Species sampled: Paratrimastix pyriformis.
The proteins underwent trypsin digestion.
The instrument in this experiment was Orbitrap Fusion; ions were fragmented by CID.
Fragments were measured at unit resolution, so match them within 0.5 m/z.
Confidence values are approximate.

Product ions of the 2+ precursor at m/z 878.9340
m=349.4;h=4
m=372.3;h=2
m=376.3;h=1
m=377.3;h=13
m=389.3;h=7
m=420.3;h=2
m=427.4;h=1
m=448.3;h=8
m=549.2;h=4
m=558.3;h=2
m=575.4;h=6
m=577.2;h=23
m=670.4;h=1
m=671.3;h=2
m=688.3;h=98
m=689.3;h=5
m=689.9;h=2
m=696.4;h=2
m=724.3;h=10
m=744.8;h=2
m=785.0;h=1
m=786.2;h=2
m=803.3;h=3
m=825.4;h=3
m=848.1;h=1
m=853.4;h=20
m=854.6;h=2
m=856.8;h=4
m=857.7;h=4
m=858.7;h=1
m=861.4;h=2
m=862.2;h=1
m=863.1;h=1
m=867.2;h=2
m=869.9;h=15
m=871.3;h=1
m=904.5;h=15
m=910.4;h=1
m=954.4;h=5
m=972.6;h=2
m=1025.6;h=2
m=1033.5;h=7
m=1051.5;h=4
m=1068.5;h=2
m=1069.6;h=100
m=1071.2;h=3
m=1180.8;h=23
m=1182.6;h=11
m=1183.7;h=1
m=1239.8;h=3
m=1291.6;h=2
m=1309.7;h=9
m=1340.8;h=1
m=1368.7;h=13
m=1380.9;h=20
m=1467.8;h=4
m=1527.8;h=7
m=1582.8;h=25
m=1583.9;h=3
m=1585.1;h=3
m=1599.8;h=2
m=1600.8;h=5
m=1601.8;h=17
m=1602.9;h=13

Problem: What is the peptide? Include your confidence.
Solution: (+229.16)-FAEFETDLGEVDR (0.99)

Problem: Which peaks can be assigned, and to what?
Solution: 1069.6 b7, 688.3 y6, 1582.8 b12, 1180.8 y10, 577.2 b3, 853.4 b5, 1380.9 y12, 904.5 y8, 869.9 prec-H2O 2+, 377.3 b1, 1368.7 b10, 1182.6 b8, 724.3 b4, 1309.7 y11, 448.3 b2, 1033.5 y9, 389.3 y3, 575.4 y5, 689.3 y6 isotope, 954.4 b6, 549.2 a3, 1467.8 b11, 1051.5 b7-H2O, 349.4 a1, 1239.8 b9, 825.4 a5, 1583.9 b12 isotope, 803.3 y7, 696.4 a4, 420.3 a2, 1291.6 y11-H2O, 854.6 b5 isotope, 1183.7 b8 isotope

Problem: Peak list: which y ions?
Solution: y3, y5, y6, y7, y8, y9, y10, y11 and y12.